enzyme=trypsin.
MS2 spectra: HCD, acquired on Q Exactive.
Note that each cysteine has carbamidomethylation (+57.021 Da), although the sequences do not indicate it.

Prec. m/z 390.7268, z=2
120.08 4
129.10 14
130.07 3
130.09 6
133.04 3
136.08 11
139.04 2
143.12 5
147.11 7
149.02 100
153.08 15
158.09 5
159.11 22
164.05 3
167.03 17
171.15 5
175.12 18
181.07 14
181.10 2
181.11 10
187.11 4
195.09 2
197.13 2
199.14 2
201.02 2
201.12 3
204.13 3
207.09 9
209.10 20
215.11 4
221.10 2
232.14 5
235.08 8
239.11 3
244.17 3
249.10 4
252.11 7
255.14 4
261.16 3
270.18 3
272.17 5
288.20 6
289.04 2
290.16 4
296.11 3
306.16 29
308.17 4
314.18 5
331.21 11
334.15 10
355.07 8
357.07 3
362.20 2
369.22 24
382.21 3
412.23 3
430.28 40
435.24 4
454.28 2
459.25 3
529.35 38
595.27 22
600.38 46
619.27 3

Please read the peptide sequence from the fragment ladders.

The 2+ precursor at m/z 390.7268 corresponds to a neutral mass of 779.439 Da.

Start at 19.018 (water plus a proton) and follow the y series from the C-terminus:
y1 175.12: +156.10 = R
y2 232.14: +57.02 = G
y3 331.21: +99.07 = V
y4 430.28: +99.07 = V
y5 529.35: +99.07 = V
y6 600.38: +71.03 = A
Step from the last y ion to MH+: 180.07 = H with the terminal +43.01

Beginning at a proton (1.007), read the b ions from the N-terminus:
b1 181.07: +180.06 = H with the terminal +43.01
b2 252.11: +71.04 = A

Answer: the peptide is [+43.0058]-HAVVVGR, with calculated mass 779.440 Da.

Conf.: 90%
Assigned peaks: {"153.08": "a1", "158.09": "y1-NH3", "175.12": "y1", "181.07": "b1", "215.11": "y2-NH3", "232.14": "y2", "252.11": "b2", "270.18": "internal AVV", "314.18": "y3-NH3", "331.21": "y3", "382.21": "precursor-NH3 2+", "430.28": "y4", "529.35": "y5", "600.38": "y6"}